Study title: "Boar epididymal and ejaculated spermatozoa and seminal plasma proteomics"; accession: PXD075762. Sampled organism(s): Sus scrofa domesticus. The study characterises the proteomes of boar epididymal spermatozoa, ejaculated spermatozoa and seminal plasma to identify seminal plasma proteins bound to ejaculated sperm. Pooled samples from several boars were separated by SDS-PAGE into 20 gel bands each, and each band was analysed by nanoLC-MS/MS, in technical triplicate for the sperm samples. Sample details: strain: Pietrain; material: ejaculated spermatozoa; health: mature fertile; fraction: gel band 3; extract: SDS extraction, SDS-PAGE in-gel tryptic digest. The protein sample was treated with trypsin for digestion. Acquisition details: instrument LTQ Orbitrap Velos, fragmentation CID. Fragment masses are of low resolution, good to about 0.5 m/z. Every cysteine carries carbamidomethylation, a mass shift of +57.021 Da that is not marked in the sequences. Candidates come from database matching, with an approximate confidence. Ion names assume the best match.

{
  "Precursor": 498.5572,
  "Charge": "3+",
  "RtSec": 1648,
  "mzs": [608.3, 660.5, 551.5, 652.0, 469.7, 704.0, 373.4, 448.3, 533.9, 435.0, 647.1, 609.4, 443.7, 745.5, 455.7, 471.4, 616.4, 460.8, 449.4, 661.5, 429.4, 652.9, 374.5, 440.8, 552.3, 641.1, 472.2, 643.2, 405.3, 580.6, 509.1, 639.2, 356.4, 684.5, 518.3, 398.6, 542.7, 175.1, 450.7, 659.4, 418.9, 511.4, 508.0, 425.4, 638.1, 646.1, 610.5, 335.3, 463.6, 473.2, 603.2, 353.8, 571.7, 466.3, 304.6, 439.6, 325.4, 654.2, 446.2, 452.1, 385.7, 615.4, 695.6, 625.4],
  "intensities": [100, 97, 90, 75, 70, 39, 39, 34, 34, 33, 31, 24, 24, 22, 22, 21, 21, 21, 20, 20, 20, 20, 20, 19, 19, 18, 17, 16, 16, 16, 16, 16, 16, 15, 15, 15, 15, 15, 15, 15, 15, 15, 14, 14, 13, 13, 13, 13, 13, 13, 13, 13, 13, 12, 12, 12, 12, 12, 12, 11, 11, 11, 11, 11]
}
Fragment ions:
175.1,y1 or b2
335.3,y2
373.4,y5++
443.7,b7++
448.3,y3
469.7,y10+++
551.5,y8++
580.6,b9++
608.3,y4
609.4,y4 isotope
660.5,y9++ or b10++
704.0,y10++
745.5,y5
Top hit: SSW(+31.99)DKIHCICR (confidence 90%)
Modifications: dioxidation on W3 | Molecular formula: C61H96N20O20S2 | Error: -3.6 ppm | Backbone bonds with an ion: 6 of 10 | Order not fixed by the main ion series: S2-W3, D4-I6, C10-R11